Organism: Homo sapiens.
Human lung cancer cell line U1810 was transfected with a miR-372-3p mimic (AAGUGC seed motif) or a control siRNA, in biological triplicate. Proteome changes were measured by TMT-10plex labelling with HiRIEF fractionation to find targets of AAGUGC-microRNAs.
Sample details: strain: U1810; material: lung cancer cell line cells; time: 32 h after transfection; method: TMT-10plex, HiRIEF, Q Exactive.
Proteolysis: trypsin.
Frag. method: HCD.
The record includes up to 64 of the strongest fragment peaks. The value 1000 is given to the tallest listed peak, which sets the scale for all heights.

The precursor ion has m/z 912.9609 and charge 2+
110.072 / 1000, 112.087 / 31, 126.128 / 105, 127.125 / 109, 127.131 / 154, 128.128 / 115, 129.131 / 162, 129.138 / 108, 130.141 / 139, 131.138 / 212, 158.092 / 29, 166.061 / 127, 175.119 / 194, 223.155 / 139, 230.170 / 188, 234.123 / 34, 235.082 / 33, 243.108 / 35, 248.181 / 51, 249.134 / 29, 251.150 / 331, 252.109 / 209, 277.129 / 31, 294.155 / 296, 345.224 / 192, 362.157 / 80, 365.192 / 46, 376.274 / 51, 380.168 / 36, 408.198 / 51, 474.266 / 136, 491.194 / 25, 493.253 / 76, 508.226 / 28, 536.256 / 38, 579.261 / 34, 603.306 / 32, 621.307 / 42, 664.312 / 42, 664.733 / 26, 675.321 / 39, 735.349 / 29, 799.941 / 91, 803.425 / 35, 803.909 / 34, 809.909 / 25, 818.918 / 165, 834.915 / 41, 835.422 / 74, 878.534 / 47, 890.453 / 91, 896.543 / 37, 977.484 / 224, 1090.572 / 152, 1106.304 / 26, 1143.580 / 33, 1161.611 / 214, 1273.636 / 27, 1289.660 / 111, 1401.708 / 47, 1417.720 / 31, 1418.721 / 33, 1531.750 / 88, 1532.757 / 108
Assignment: [Carbamyl]-LHNQQALSSSIEEGLR
Conf.: 0.99
Mods: carbamylation on the N-terminus
Theoretical neutral mass: 1823.9126 Da
Precursor error: -2.9 ppm
Share of listed intensity explained: 54%
Bond coverage: 13 of 15
Neutral mass: 1823.907 Da
Order not fixed by the main ion series: S10-I11, G14-L15
Assignments: H immonium 110.07 | b2 294.16 | y9 977.48 | y11 1161.61 | int. HN 252.11 | y1 175.12 | y3 345.22 | y10 1090.57 | y4 474.27 | y12 1289.66 | y14 iso1 1532.76 | y8 890.45 | y14 1531.75 | y15^2 iso1 835.42 | b3 408.20 | b5 664.31 | y15^2 834.92 | b4 536.26 | int. HNQ 380.17 | int. NQ 243.11 | y7 803.43 | y13 iso1 1418.72 | y5 603.31 | R-17 immonium 112.09 | y13 1417.72 | y1-17 158.09 | b6 735.35 | int. HNQQ 508.23